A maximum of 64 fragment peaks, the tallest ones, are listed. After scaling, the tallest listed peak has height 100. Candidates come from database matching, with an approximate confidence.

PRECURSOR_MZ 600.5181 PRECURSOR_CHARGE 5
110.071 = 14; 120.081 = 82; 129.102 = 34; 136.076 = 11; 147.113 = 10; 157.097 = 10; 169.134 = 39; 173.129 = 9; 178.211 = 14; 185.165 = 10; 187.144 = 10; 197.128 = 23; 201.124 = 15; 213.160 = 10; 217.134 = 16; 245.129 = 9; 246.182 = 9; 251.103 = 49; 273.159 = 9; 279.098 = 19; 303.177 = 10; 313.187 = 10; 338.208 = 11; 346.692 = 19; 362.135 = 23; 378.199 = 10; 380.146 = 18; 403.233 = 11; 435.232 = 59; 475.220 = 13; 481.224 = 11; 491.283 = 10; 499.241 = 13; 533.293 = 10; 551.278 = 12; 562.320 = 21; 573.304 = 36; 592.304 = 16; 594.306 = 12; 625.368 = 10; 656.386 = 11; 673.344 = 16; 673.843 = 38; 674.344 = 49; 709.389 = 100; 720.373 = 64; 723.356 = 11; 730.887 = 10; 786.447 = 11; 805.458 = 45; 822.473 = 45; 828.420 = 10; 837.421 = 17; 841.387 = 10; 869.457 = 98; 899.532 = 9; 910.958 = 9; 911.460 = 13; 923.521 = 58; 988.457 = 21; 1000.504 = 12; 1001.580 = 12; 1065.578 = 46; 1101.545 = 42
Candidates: unidentified
Observed mass: 2997.554 Da

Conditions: The sample was obtained from Borreliella burgdorferi. Sample details: run type: fraction series; strain: B31-5A4; extract: total proteome, high pH reversed-phase fractionation; fraction: fraction 7.